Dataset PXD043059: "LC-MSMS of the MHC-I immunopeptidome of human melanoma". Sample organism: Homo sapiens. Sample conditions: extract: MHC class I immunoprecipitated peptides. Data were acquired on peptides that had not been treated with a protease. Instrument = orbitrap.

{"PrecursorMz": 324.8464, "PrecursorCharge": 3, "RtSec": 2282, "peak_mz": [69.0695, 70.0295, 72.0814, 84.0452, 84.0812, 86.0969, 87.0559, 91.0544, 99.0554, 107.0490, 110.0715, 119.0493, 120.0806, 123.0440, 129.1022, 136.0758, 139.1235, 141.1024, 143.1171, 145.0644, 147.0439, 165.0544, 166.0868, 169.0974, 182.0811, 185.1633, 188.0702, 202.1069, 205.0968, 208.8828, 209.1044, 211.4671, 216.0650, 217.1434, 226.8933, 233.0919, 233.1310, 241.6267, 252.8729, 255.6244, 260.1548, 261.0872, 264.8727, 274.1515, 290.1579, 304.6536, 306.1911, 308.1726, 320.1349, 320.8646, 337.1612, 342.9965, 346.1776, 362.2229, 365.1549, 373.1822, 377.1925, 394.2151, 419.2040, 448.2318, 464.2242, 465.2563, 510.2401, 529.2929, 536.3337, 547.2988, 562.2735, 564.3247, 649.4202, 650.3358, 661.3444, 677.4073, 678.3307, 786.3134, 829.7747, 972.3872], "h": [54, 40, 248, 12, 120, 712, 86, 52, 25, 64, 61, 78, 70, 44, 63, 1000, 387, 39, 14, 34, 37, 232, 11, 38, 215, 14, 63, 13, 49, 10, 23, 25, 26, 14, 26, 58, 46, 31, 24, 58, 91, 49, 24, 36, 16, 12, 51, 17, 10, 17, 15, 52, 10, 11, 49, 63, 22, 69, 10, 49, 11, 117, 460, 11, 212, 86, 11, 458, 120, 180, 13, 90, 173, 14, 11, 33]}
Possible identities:
- KQHAVINY (confidence 99%)
Modifications: none | Precursor error: -1.5 ppm | Measured neutral mass: 971.517 Da | Order taken from the database: K1-H3
Fragment assignments:
| m/z | ion |
|---|---|
| 182.0811 | y1 |
| 394.2151 | b3 |
| 465.2563 | b4 |
| 233.1310 | b4²⁺ |
| 564.3247 | b5 |
| 677.4073 | b6 |
| 120.0806 | b2-H2O²⁺ |
| 377.1925 | b3-NH3 |
| 448.2318 | b4-NH3 |
| 547.2988 | b5-NH3 |
| 274.1515 | b5-NH3²⁺ |
| 209.1044 | int. HA |
| 308.1726 | int. HAV |
| 337.1612 | int. QHA |
| 72.0814 | Imm-V |
| 84.0452 | Imm-Q-NH3 |
| 84.0812 | Imm-K-NH3 |
| 86.0969 | Imm-L/I |
| 87.0559 | Imm-N |
| 110.0715 | Imm-H |
| 136.0758 | Imm-Y |